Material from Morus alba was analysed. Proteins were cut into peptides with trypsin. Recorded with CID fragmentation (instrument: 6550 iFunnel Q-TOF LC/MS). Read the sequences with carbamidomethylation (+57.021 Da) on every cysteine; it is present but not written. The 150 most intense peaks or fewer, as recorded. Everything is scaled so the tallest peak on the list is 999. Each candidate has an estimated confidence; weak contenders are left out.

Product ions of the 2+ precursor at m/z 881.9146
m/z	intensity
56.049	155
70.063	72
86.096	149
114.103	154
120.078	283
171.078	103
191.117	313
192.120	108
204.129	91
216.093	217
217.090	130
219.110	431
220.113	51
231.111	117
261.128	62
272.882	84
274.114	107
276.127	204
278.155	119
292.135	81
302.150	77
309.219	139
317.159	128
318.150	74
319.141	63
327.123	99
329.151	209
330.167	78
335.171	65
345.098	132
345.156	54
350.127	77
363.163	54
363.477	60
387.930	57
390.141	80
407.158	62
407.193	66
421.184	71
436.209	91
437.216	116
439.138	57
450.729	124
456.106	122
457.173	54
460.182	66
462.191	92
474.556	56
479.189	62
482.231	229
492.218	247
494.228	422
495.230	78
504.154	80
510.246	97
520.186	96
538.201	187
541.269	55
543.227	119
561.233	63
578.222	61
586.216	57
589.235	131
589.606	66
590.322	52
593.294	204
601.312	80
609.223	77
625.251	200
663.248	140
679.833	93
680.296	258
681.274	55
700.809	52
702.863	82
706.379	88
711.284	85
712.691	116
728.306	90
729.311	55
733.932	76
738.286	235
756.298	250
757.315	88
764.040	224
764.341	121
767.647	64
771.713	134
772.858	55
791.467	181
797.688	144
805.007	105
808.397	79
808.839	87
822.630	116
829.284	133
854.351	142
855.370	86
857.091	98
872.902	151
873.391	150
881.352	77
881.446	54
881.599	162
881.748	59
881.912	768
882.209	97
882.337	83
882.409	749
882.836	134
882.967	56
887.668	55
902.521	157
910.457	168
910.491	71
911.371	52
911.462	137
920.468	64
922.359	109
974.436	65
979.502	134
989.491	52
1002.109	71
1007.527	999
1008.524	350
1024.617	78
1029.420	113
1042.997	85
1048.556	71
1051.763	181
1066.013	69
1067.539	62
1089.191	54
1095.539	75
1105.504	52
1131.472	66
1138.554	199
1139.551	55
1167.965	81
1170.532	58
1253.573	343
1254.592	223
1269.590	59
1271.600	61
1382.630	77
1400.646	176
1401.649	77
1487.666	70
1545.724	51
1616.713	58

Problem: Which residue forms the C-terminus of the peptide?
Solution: Lysine (K).

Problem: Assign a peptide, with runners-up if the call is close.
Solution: FAGSFDMPGFLVSEMK
Estimated confidence: 99%
Next best: none

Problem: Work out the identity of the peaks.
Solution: 278.16 [y(2)]; 407.19 [y(3)]; 494.23 [y(4)]; 593.29 [y(5)]; 706.38 [y(6)]; 910.46 [y(8)]; 1007.53 [y(9)]; 1138.55 [y(10)]; 1253.57 [y(11)]; 1400.65 [y(12)]; 1487.67 [y(13)]; 772.86 [y(14)(2+)]; 219.11 [b(2)]; 276.13 [b(3)]; 363.16 [b(4)]; 625.25 [b(6)]; 756.30 [b(7)]; 1170.53 [b(11)]; 1269.59 [b(12)]; 1616.71 [b(15)]; 261.13 [y(2)-NH3]; 989.49 [y(9)-H2O]; 1382.63 [y(12)-H2O]; 764.34 [y(14)-NH3(2+)]; 345.16 [b(4)-H2O]; 492.22 [b(5)-H2O]; 738.29 [b(7)-H2O]; 191.12 [a(2)]; 335.17 [a(4)]; 728.31 [a(7)]; 872.90 [precursor-H2O(2+)]; 873.39 [precursor-NH3(2+)]; 302.15 [internal PGF]; 70.06 [imm P]; 86.10 [imm L/I]; 120.08 [imm F]; 192.12 [a(2) 13C]; 220.11 [b(2) 13C]; 495.23 [y(4) 13C]; 729.31 [a(7) 13C]; 911.46 [y(8) 13C]; 1008.52 [y(9) 13C]; 1139.55 [y(10) 13C]; 1401.65 [y(12) 13C]

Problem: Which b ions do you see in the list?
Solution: b2, b3, b4, b6, b7, b11, b12 and b15.